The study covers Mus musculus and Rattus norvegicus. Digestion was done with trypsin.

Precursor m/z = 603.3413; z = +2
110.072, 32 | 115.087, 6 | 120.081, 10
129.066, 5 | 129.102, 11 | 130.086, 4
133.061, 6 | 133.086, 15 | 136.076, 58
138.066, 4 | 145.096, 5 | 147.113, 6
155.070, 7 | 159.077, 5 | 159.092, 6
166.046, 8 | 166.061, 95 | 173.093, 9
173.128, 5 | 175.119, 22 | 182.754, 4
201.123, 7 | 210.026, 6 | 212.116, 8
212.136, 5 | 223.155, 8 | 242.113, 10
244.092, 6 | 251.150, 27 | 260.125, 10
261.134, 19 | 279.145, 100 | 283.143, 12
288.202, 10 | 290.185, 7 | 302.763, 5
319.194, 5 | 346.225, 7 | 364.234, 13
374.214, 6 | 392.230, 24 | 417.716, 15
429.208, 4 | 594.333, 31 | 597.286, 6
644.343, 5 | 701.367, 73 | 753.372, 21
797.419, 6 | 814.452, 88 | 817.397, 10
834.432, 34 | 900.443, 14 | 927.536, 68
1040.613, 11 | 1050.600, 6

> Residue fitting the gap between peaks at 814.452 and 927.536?
The gap is 113.084, which matches leucine or isoleucine (L/I), residue mass 113.084.

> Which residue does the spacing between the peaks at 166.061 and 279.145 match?
Difference 113.084, in line with leucine or isoleucine (L/I) (residue mass 113.084).

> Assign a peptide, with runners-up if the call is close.
(fo)-HLILGNNQIR (90%)

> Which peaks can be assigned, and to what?
immonium H = 110.07, a(1) = 138.07, b(1) = 166.06, y(1) = 175.12, a(2) = 251.15, b(2)-H2O = 261.13, b(2) = 279.15, y(2) = 288.20, a(3) = 364.23, b(3)-H2O = 374.21, b(3) = 392.23, precursor-H2O 2+ = 594.33, y(5) = 644.34, y(6) = 701.37, y(7)-NH3 = 797.42, y(7) = 814.45, y(8) = 927.54, y(9) = 1040.61

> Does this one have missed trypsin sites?
No missed cleavages.

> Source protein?
Leucine-rich repeat and fibronectin type III domain-containing protein 1 (Lrfn1, Q2WF71, Mus musculus), residues 141 to 150; number of other genes with the same peptide: 2.

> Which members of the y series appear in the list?
y1, y2, y5, y6, y7, y8 and y9.